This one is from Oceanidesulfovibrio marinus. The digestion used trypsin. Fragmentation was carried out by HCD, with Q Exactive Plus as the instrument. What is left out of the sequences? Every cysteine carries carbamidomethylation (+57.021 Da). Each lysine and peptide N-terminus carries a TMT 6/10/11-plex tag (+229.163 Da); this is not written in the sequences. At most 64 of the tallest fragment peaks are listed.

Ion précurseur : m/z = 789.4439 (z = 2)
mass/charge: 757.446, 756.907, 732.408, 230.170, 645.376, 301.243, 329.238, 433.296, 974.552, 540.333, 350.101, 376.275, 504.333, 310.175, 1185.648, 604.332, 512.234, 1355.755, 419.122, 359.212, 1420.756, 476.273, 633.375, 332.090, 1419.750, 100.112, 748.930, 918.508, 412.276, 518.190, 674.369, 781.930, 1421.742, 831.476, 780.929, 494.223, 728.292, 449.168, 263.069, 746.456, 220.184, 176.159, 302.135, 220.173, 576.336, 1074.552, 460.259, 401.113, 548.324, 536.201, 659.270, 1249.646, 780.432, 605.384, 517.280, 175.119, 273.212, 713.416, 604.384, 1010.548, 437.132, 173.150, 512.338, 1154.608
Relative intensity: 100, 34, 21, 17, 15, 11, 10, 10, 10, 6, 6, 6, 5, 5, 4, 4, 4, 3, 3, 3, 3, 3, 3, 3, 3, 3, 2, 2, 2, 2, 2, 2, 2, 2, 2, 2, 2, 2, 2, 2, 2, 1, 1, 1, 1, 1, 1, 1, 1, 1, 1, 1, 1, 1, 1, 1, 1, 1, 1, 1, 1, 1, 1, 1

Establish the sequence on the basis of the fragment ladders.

Converting the precursor at m/z 789.4439 (2+) to neutral mass gives 1576.873 Da.

From a start of water plus a proton (19.018), the y ions read from the C-terminal end:
y1 376.275: +357.257 = K(+229.16)
y2 504.333: +128.058 = Q
y3 633.375: +129.042 = E
y4 746.456: +113.081 = L/I
y6 974.552: +228.096 = possibly D + L/I, or E + V, or M + P, or N + N
y8 1249.646: +275.094 = possibly M(+15.99) + Q
From the last y ion up to MH+: 328.23 = V with the terminal +229.16

The b ions, taken from the N-terminus, build up from a proton (1.007):
b1 329.238: +328.231 = V with the terminal +229.16
b2 476.273: +147.035 = M(+15.99)
b3 604.332: +128.059 = Q
b? 1074.552: +470.220 = residues left unassigned
Delta (MH+ - H2O - last b): 485.32 = possibly K(+229.16) + Q

Partial sequence: VM(+15.99)Q<228.096>LEQK. L is written for L/I.

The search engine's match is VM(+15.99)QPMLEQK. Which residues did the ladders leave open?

PM accounts for the 228.096 gap (calc. 228.093).
Peptide mass: 1576.872 Da (calculated).

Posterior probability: 0.99
Annotated peaks: y1 (376.275); y2 (504.333); y3 (633.375); y4 (746.456); y6 (974.552); y8 (1249.646); b1 (329.238); b2 (476.273); b3 (604.332); b7 (1074.552); y8-CH4SO (1185.648); b2-CH4SO (412.276); b3-CH4SO (540.333); b7-CH4SO (1010.548); a1 (301.243); a3 (576.336); parent-CH4SO 2+ (757.446); parent-H2O 2+ (780.432); parent-NH3 2+ (780.929); whole tag (230.170)